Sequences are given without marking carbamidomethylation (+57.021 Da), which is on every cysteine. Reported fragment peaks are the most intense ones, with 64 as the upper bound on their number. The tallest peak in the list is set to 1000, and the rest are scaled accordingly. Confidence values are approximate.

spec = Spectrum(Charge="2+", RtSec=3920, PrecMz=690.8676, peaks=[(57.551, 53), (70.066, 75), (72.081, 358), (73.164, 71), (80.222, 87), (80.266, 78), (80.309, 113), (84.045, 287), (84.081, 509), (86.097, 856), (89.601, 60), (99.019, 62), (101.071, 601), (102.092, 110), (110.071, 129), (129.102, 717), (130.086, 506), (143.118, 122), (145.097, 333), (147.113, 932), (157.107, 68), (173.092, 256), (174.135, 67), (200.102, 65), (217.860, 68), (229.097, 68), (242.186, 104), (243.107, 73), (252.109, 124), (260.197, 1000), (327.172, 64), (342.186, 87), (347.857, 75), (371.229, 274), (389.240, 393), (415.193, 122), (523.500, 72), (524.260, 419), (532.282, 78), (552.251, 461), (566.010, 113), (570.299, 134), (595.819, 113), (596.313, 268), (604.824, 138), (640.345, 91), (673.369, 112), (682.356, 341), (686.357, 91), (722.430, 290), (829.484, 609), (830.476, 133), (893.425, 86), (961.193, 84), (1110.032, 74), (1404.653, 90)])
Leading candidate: TAQNHPMLVELK, 0.90
Formula: C60H101N17O18S | Share of listed intensity explained: 83% | Cleavages seen: 8 of 11 | Neutral mass: 1379.721 Da
Peak identities: y2 (260.197); y1 (147.113); imm L/I (86.097); y1-H2O (129.102); y7 (829.484); imm Q (101.071); imm K-NH3 (84.081); y1-NH3 (130.086); b5 (552.251); a5 (524.260); y3 (389.240); imm V (72.081); prec-NH3++ (682.356); a2 (145.097); imm E-H2O (84.045); y3-H2O (371.229); y10-NH3++ (596.313); b2 (173.092); y10++ (604.824); int PMLVE (570.299); imm H (110.071); int NH (252.109); b4 (415.193); y10-H2O++ (595.819); y2-H2O (242.186); y11++ (640.345); int PML (342.186); b8 (893.425); y9-NH3++ (532.282); imm P (70.066); int QN (243.107); int AQ (200.102)

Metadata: This sample is of Homo sapiens origin. The sample: strain: U2OS; material: cells; method: SILAC labelling, Q Exactive. Peptides were generated by digestion with trypsin. Dissociation method: HCD.